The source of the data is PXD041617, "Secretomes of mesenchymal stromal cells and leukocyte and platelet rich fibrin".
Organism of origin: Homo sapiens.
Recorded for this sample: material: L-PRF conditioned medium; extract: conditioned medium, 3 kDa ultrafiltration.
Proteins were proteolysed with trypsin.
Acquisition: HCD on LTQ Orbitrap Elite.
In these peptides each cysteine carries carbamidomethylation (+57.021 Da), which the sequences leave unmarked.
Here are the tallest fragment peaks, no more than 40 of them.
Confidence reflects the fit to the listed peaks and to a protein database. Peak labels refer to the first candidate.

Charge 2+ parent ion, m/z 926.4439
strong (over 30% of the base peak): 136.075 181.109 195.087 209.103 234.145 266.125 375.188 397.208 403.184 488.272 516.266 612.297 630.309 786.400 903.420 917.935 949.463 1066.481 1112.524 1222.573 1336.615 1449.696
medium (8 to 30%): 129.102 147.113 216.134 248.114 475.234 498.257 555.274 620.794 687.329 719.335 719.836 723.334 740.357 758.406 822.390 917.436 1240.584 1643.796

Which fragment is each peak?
{"147.113": "y1", "234.145": "y2", "397.208": "y3", "498.257": "y4", "555.274": "y5", "612.297": "y6", "740.357": "y7", "903.420": "y8", "1066.481": "y9", "1222.573": "y11", "1336.615": "y12", "1449.696": "y13", "822.390": "y15(2+)", "209.103": "b2", "266.125": "b3", "403.184": "b4", "516.266": "b5", "630.309": "b6", "687.329": "b7", "786.400": "b8", "949.463": "b9", "475.234": "b9(2+)", "1112.524": "b10", "1240.584": "b11", "620.794": "b11(2+)", "129.102": "y1-H2O", "216.134": "y2-H2O", "723.334": "y7-NH3", "248.114": "b3-H2O", "719.335": "b14-H2O(2+)", "181.109": "a2", "375.188": "a4", "488.272": "a5", "758.406": "a8", "917.436": "precursor-H2O(2+)", "917.935": "precursor-NH3(2+)", "195.087": "int GH", "136.075": "Imm-Y", "719.836": "b14-H2O(2+) M+1"}

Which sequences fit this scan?
HAGHLNGVYYQGGTYSK (0.99)

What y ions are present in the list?
y1, y2, y3, y4, y5, y6, y7, y8, y9, y11, y12, y13 and y15.